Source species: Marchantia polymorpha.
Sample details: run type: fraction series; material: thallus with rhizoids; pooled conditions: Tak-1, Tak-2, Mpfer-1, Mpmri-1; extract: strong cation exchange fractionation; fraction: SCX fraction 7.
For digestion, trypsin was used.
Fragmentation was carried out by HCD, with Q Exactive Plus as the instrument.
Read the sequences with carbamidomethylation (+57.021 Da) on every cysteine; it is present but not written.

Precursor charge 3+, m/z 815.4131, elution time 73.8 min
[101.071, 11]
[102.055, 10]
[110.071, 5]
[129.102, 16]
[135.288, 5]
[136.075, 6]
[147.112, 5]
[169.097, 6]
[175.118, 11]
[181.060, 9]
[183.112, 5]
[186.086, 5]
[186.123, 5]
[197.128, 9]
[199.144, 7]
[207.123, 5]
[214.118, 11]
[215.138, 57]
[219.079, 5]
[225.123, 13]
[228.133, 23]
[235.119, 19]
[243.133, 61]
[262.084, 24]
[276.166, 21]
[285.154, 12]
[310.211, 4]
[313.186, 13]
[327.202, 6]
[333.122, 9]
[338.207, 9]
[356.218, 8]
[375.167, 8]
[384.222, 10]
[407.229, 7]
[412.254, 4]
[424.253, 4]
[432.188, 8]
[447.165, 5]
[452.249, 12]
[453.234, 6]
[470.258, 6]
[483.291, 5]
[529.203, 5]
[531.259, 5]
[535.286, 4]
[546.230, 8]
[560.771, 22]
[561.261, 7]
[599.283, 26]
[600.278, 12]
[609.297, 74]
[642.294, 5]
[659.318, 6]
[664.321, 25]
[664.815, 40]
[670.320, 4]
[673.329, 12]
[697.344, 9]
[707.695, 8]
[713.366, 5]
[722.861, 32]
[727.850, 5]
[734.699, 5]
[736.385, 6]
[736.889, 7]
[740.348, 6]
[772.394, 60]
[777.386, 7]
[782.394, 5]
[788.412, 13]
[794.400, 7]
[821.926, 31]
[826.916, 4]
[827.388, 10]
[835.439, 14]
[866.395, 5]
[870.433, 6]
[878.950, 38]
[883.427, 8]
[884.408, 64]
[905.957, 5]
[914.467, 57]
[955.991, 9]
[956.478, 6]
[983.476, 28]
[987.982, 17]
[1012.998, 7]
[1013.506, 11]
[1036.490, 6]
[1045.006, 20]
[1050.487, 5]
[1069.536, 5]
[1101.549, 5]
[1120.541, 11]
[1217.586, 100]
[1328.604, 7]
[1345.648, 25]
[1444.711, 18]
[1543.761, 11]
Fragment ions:
* 175.118 = y1
* 276.166 = y2
* 740.348 = y6
* 827.388 = y7
* 884.408 = y8
* 983.476 = y9
* 1120.541 = y10
* 560.771 = y10++
* 1217.586 = y11
* 609.297 = y11++
* 1345.648 = y12
* 673.329 = y12++
* 1444.711 = y13
* 722.861 = y13++
* 772.394 = y14++
* 821.926 = y15++
* 878.950 = y16++
* 914.467 = y17++
* 987.982 = y18++
* 1045.006 = y19++
* 1101.549 = y20++
* 734.699 = y20+++
* 243.133 = b2
* 356.218 = b3
* 470.258 = b4
* 866.395 = y8-H2O
* 664.321 = y12-H2O++
* 664.815 = y12-NH3++
* 870.433 = y16-NH3++
* 905.957 = y17-NH3++
* 955.991 = y18-CH4SO++
* 1036.490 = y19-NH3++
* 225.123 = b2-H2O
* 338.207 = b3-H2O
* 452.249 = b4-H2O
* 453.234 = b4-NH3
* 599.283 = b5-H2O
* 670.320 = b6-H2O
* 883.427 = b8-H2O
* 102.055 = a1
* 215.138 = a2
* 186.086 = internal AN
* 186.123 = internal NV-CO
* 199.144 = internal VV
* 207.123 = internal PH-CO
* 214.118 = internal NV
* 219.079 = internal M(+15.99)A
* 228.133 = internal LN
* 235.119 = internal PH
* 262.084 = internal NM(+15.99)
* 285.154 = internal ANV
* 313.186 = internal NVV
* 327.202 = internal VVQ
* 333.122 = internal NM(+15.99)A
* 375.167 = internal LNM(+15.99)
* 384.222 = internal ANVV
* 412.254 = internal NVVV
* 424.253 = internal VVQP
* 432.188 = internal M(+15.99)ANV
* 447.165 = internal NM(+15.99)AN
* 101.071 = imm Q
* 110.071 = imm H
* 136.075 = imm Y
Proposed peptide: ELLNM(+15.99)ANVVVQPHVGSATYETR (0.99)
Mods: oxidation on M5 | Molecular formula: C105H170N30O35S | Error: +0.4 ppm | Explained intensity: 82% | Cleavages seen: 17 of 21 | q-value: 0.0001 | Species: Marchantia polymorpha | Precursor neutral mass: 2443.217 Da | Order not fixed by the main ion series: E1-L2, A17-E20